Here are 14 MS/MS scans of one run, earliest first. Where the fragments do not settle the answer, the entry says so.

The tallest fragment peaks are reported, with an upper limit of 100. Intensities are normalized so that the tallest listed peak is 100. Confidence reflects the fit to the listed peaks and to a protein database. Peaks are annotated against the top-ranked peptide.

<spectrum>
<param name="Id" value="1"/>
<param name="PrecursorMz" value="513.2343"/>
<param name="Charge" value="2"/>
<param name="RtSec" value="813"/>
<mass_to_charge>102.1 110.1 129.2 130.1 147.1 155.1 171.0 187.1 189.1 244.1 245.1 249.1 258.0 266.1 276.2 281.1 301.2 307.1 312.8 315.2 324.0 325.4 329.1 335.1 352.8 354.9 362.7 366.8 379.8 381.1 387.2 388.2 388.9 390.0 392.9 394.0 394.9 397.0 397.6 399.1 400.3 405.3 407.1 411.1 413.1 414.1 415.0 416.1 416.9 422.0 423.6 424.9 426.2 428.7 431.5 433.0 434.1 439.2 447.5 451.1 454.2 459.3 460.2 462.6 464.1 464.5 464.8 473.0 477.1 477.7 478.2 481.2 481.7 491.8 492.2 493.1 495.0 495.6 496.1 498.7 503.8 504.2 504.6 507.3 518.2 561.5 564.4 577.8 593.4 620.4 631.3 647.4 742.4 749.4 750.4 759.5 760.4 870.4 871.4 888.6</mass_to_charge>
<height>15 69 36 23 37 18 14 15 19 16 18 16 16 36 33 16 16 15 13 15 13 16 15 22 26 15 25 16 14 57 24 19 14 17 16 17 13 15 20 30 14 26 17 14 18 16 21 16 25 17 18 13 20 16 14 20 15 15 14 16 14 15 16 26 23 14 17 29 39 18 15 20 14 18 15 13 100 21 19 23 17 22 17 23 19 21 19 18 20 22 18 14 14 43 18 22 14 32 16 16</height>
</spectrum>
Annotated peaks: nothing assigned
Assignment: not identified

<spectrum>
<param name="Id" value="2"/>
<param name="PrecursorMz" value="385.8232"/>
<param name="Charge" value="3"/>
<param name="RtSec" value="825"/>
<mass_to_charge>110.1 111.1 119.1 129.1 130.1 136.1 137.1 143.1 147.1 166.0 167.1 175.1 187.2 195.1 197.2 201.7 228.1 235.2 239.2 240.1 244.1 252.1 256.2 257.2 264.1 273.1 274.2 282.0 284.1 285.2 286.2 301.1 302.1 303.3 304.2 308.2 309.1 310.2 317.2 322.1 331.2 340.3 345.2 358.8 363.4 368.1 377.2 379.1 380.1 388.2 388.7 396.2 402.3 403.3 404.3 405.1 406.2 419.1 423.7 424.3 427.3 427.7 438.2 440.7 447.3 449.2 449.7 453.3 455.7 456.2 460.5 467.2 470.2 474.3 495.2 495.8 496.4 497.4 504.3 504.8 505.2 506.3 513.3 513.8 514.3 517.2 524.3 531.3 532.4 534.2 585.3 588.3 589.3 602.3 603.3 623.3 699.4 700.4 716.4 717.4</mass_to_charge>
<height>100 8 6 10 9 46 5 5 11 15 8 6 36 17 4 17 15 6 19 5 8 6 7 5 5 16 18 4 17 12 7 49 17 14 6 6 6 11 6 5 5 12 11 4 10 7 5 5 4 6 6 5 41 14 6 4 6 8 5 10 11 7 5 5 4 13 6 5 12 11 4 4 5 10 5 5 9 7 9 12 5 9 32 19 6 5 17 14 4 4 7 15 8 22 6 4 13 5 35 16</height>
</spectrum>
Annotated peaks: nothing assigned
Assignment: no peptide assigned

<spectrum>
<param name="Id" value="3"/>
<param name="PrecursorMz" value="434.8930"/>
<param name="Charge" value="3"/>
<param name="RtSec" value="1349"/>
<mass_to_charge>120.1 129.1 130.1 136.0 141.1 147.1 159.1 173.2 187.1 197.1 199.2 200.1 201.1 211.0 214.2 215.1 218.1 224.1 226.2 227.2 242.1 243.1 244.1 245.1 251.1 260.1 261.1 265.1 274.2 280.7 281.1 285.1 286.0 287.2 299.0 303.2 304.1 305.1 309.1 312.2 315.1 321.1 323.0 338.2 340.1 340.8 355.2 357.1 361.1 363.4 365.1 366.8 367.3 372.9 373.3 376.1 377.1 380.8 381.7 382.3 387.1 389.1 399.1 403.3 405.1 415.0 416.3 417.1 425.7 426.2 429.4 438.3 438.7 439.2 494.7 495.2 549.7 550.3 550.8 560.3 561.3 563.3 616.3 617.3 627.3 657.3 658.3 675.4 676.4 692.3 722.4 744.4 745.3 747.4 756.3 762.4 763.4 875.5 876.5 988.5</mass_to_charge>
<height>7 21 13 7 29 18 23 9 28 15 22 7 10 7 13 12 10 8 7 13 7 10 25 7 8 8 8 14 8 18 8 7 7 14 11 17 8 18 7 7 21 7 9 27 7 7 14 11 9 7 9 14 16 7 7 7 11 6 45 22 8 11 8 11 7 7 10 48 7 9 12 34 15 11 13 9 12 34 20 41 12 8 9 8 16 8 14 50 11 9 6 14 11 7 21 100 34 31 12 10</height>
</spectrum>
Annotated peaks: y1 = 147.1 | y2 = 218.1 | y5 = 560.3 | y6 = 675.4 | y6(2+) = 338.2 | y7 = 762.4 | y7(2+) = 381.7 | y8 = 875.5 | y8(2+) = 438.3 | y9 = 988.5 | y9(2+) = 494.7 | y11(2+) = 616.3 | b2 = 187.1 | b3 = 315.1 | y1-H2O = 129.1 | y2-NH3 = 201.1 | a2 = 159.1 | a3 = 287.2 | y5 13C = 561.3 | y6 13C = 676.4 | y7 13C = 763.4 | y8 13C = 876.5
Assignment: ADQLLSN[+0.9840]GREAK (99%)

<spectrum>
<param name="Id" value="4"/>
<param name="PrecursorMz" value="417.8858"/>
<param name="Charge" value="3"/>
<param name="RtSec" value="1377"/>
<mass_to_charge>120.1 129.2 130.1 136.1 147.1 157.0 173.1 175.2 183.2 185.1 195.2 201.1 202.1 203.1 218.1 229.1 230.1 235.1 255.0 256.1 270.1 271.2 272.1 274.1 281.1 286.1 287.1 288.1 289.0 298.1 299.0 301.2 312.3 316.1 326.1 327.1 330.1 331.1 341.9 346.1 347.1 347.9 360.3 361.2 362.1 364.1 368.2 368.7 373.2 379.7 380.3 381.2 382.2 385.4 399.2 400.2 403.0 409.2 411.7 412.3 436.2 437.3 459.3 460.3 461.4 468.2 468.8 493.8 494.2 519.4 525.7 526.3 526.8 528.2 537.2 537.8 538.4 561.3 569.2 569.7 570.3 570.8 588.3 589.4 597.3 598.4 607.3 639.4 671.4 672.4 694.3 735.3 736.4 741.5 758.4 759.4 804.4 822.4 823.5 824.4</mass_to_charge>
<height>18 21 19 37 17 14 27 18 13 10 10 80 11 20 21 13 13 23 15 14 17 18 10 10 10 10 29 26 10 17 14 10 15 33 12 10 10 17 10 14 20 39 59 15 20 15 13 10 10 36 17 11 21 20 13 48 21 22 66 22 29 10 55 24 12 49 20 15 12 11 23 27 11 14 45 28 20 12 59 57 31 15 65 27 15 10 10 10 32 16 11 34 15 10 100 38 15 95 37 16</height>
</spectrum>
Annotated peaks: y1 = 147.1 | y3 = 360.3 | y4 = 459.3 | y5 = 588.3 | y6 = 735.3 | y6(2+) = 368.2 | y7 = 822.4 | y8(2+) = 468.2 | y9(2+) = 525.7 | y10(2+) = 569.2 | b2 = 201.1 | b3 = 316.1 | y1-H2O = 129.2 | b2-H2O = 183.2 | b3-H2O = 298.1 | a2 = 173.1 | y3 13C = 361.2 | y5 13C = 589.4 | y6 13C = 736.4 | y7 13C = 823.5
Assignment: ISDISM[+15.9949]EVGRK selected as M+1 (99%)

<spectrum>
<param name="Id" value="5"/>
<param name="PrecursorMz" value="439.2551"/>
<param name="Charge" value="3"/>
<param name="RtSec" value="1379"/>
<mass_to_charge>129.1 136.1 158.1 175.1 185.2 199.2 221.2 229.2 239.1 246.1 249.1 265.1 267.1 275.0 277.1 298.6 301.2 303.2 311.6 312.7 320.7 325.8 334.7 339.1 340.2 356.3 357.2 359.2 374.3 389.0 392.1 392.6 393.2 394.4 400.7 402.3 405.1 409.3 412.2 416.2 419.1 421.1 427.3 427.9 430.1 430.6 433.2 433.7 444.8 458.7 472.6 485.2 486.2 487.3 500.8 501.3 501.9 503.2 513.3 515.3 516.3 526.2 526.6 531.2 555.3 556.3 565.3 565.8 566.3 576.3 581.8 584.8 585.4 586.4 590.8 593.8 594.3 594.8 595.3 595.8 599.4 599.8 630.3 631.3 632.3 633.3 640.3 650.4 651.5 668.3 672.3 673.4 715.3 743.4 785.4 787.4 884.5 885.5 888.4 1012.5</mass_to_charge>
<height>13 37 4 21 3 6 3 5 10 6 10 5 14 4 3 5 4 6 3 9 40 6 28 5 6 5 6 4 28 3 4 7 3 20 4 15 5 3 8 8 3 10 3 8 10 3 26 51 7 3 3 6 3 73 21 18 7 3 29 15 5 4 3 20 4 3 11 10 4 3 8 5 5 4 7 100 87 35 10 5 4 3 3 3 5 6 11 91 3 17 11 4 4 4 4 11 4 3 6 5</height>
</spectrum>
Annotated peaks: y1 = 175.1 | y2 = 303.2 | y3 = 402.3 | y4 = 515.3 | y5 = 630.3 | y6 = 743.4 | y8(2+) = 500.8 | y9(2+) = 565.3 | y10(2+) = 593.8 | b4 = 416.2 | b9 = 1012.5 | precursor-H2O(3+) = 433.2 | y4 13C = 516.3
Assignment: KGETRLDLVQR selected as M+1 (99%)

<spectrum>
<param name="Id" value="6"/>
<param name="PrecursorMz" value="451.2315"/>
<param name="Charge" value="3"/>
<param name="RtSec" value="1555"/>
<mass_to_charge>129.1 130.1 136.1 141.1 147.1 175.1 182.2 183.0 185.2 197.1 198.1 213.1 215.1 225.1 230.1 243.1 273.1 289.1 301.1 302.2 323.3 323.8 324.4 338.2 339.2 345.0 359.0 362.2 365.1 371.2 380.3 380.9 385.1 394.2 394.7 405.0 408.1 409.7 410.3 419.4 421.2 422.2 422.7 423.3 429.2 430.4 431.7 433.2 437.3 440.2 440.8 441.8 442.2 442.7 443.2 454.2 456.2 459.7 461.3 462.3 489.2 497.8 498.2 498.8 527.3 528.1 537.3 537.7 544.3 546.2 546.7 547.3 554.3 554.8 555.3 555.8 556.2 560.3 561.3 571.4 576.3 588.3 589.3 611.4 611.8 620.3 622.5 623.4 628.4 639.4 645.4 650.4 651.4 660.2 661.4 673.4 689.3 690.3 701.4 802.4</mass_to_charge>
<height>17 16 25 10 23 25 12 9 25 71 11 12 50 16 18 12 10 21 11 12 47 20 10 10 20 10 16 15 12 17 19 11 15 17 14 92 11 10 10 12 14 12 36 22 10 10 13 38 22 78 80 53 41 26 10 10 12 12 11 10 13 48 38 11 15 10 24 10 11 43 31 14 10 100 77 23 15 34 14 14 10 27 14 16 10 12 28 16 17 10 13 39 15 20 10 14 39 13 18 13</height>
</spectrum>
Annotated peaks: y1 = 175.1 | y5 = 544.3 | y6 = 645.4 | y6(2+) = 323.3 | y7(2+) = 405.0 | y9(2+) = 497.8 | y10(2+) = 554.8 | y11(2+) = 611.4 | b2 = 243.1 | a2 = 215.1 | imm Y = 136.1
Assignment: ELNDAYTAAARR selected as M+1 (99%)

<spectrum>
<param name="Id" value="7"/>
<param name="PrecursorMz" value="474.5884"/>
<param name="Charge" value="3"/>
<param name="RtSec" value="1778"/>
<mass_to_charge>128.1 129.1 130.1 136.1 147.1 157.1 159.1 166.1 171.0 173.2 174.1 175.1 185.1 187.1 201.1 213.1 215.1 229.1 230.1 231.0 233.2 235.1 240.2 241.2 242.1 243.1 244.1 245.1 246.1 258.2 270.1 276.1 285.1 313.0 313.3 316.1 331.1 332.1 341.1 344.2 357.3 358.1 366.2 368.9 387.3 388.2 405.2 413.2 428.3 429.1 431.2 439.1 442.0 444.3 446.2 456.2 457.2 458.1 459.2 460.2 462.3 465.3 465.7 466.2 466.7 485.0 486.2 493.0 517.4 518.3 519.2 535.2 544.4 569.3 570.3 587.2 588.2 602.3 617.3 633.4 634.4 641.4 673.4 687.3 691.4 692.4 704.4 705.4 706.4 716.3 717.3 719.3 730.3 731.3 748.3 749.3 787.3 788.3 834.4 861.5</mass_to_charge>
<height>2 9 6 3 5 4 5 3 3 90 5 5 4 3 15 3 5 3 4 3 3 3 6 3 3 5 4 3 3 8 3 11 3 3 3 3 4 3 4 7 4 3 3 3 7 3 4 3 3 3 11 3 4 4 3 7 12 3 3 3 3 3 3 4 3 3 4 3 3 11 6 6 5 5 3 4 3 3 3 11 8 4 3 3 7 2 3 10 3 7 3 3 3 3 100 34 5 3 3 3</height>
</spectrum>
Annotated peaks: y1 = 147.1 | y4 = 535.2 | y5 = 634.4 | y6 = 705.4 | y7 = 834.4 | b2 = 258.2 | b3 = 357.3 | b4 = 486.2 | b5 = 587.2 | b6 = 716.3 | b7 = 787.3 | y4-NH3 = 518.3 | a1 = 129.1 | a2 = 230.1 | y6 13C = 706.4 | b6 13C = 717.3 | b7 13C = 788.3
Assignment: RTVETEAVQM[+15.9949]LK selected as M+1 (99%)

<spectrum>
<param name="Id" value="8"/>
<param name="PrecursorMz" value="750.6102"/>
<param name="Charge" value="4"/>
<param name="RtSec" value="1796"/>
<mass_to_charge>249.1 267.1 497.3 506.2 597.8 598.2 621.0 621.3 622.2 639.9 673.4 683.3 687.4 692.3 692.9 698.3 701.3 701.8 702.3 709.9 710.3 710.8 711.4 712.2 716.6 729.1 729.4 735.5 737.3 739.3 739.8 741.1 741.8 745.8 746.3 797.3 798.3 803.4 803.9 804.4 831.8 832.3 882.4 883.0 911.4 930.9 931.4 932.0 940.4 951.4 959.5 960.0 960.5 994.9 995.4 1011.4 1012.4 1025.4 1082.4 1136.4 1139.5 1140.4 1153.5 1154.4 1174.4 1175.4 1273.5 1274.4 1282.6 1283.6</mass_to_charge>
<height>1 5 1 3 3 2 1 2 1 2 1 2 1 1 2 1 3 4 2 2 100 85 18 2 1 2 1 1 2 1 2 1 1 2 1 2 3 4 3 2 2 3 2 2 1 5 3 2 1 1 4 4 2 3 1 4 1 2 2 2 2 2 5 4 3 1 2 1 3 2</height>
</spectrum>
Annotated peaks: y19(2+) = 882.4 | y20(2+) = 930.9 | y21(2+) = 959.5 | y22(2+) = 994.9 | b11 = 1011.4 | b11(2+) = 506.2 | b12 = 1082.4 | y7-NH3 = 683.3 | b24-H2O(3+) = 710.3 | b11 13C = 1012.4
Assignment: GERGPP[+15.9949]GESGAAGPTGPIGSRGPSGPP[+15.9949]GPDGNK (35%)

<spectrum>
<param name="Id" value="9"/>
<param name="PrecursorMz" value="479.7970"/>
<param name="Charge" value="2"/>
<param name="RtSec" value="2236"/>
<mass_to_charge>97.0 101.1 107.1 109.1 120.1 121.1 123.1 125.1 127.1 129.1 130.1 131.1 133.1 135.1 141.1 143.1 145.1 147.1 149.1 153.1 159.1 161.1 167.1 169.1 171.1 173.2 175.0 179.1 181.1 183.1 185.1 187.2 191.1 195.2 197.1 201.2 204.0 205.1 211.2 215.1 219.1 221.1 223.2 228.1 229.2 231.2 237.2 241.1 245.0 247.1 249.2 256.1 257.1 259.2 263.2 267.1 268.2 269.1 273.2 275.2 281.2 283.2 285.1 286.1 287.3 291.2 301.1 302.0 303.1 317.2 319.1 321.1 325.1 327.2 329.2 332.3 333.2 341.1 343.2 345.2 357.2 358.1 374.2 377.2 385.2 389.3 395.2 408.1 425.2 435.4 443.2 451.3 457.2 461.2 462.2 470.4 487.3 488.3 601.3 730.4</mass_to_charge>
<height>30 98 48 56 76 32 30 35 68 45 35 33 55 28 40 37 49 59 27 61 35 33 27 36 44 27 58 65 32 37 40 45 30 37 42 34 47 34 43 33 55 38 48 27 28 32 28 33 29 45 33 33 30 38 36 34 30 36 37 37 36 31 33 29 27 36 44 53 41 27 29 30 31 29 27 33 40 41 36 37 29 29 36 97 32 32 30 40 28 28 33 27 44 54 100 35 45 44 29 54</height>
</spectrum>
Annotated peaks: y1 = 147.1 | y2 = 275.2 | y3 = 332.3 | y5 = 601.3 | y6 = 730.4 | b2 = 228.1 | b3 = 357.2 | a3 = 329.2
Assignment: LNELRGKK selected as M+1 (80%)

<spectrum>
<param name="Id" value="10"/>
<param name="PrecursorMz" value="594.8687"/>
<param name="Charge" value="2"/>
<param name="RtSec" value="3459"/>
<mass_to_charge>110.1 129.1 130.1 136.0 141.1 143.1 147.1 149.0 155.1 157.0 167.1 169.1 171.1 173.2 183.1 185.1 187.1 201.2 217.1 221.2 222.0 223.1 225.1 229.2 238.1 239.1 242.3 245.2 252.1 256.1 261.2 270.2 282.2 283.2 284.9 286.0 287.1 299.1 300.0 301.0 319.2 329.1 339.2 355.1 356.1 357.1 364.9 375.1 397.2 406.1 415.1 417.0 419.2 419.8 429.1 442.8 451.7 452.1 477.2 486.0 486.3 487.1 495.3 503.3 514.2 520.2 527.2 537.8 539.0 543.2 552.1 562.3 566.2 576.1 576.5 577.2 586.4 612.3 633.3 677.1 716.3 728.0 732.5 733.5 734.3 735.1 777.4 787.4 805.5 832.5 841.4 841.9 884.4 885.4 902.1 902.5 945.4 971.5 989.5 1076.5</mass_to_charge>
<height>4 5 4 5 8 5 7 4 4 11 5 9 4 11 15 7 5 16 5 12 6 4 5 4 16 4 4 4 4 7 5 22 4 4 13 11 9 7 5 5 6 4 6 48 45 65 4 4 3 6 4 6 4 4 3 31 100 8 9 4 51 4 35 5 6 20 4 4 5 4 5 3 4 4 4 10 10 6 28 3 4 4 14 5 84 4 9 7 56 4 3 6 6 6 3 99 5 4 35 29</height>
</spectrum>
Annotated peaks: y1 = 147.1 | y3 = 357.1 | y4 = 520.2 | y6 = 805.5 | b2 = 270.2 | y6-H2O = 787.4 | b2-H2O = 252.1 | b4-NH3 = 495.3 | a2 = 242.3 | a3 = 355.1 | imm Y = 136.0
Assignment: RLLERYIPK selected as M+1 (95%)

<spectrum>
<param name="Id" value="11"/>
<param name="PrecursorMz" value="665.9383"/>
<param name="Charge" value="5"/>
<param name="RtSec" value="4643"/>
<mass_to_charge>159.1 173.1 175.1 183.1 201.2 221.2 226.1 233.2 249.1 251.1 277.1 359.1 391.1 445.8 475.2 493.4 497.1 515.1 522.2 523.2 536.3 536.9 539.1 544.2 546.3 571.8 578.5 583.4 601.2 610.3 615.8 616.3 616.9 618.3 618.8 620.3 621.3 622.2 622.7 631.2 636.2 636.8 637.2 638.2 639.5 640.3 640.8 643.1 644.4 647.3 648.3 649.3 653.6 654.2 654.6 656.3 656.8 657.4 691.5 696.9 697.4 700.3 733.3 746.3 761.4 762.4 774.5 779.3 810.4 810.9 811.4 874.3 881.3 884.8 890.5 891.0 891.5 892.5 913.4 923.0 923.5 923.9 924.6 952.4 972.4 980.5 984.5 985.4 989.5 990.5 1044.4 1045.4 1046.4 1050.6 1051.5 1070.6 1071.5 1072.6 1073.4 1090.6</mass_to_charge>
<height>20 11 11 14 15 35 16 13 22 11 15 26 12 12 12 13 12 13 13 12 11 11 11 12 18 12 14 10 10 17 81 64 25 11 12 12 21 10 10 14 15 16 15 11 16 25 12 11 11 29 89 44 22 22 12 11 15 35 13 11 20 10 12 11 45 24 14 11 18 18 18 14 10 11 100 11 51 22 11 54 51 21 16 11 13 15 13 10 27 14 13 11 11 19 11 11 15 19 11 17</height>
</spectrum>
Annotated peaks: y1 = 175.1 | y4 = 522.2 | y5 = 621.3 | y8 = 984.5 | y9 = 1071.5 | y14(2+) = 810.4 | y15(2+) = 874.3 | y16(2+) = 923.0 | y16(3+) = 615.8 | y18(2+) = 1044.4 | b5 = 648.3 | b6 = 761.4 | b7 = 890.5 | b7(2+) = 445.8 | b8 = 989.5 | b9 = 1090.6 | b5-NH3 = 631.2 | b9-H2O = 1072.6 | imm W = 159.1 | y5 13C = 622.2 | b5 13C = 649.3 | b6 13C = 762.4 | y8 13C = 985.4 | b8 13C = 990.5 | b9-H2O 13C = 1073.4
Assignment: ARFSWIEVTFENPQVQIHASPEHVVM[+15.9949]TR selected as M+1 (98%)

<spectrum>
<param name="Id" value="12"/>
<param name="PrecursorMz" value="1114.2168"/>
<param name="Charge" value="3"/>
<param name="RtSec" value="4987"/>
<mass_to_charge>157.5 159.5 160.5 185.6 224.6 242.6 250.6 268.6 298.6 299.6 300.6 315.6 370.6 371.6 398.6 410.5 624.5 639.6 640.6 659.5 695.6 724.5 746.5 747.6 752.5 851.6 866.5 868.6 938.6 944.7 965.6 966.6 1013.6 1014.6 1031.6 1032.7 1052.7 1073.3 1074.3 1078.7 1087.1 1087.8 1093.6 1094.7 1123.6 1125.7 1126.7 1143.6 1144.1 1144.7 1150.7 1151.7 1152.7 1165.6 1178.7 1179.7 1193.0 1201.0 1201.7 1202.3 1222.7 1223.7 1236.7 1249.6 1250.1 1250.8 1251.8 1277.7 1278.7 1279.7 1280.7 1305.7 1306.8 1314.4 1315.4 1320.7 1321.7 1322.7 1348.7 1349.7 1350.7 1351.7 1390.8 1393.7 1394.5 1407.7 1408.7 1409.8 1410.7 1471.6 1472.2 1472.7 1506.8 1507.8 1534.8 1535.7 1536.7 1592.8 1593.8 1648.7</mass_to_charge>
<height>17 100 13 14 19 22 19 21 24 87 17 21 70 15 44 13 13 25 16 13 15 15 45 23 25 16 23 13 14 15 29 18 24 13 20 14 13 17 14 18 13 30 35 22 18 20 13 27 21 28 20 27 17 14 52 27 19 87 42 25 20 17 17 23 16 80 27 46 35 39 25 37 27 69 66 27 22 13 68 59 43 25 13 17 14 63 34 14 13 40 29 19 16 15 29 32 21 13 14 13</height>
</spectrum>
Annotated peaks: nothing assigned
Assignment: none found

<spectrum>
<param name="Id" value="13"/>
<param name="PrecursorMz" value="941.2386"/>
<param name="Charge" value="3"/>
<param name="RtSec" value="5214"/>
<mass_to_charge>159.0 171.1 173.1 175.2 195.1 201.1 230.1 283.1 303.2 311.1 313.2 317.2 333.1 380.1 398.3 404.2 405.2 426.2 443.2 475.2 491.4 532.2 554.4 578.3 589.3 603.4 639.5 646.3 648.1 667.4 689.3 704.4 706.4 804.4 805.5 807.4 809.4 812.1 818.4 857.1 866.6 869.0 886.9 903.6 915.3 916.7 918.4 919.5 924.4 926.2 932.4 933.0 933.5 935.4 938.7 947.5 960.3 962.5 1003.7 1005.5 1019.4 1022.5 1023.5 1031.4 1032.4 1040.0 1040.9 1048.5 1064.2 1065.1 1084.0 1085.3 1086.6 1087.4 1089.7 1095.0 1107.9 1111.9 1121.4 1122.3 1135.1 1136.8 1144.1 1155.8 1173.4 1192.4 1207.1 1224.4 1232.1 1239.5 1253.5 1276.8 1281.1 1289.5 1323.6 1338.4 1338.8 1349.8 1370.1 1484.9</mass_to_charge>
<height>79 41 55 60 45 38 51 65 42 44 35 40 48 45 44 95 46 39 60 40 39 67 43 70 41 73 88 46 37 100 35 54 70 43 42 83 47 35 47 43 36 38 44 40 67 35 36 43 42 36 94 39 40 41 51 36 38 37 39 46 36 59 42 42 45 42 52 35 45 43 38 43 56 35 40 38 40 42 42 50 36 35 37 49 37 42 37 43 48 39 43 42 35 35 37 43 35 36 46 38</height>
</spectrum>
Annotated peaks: nothing assigned
Assignment: no confident match

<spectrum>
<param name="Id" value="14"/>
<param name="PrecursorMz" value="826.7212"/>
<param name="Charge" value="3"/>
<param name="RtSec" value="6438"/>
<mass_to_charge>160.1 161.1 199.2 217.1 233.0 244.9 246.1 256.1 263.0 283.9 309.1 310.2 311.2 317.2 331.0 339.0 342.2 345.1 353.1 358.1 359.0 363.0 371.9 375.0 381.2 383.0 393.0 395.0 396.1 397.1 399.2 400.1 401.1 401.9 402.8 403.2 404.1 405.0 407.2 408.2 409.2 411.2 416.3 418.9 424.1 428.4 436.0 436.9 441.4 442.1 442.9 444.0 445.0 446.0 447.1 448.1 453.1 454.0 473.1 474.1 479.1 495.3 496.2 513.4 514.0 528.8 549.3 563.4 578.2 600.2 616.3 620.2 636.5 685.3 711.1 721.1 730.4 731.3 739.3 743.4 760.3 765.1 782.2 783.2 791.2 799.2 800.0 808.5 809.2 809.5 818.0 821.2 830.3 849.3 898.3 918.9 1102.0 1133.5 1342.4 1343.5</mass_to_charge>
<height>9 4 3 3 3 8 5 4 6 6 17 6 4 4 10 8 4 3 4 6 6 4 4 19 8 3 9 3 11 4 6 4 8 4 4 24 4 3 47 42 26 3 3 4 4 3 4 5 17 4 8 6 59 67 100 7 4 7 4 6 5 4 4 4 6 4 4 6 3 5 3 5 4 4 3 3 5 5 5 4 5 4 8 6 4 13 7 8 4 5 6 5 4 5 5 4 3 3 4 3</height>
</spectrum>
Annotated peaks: y3 = 393.0 | y6(2+) = 331.0 | y14(2+) = 730.4 | b3 = 256.1 | b7 = 616.3 | b8 = 731.3 | y3-H2O = 375.0 | y4-H2O = 446.0 | y4-NH3 = 447.1 | b4-H2O = 309.1 | b5-H2O = 396.1 | y4-NH3 13C = 448.1
Assignment: APSASDSDSKADSDGAKPEPVAM[+15.9949]AR selected as M+2 (85%)

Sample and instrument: Taxonomy: Homo sapiens. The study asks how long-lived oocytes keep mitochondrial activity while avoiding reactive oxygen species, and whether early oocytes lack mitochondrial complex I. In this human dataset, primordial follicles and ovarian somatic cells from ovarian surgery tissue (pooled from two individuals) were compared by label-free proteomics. The sample: clinical group: ovarian surgery patients. Cleaved with trypsin. Mass spectrometer Orbitrap Eclipse, fragmentation HCD. Fragment tolerance: 0.5 m/z.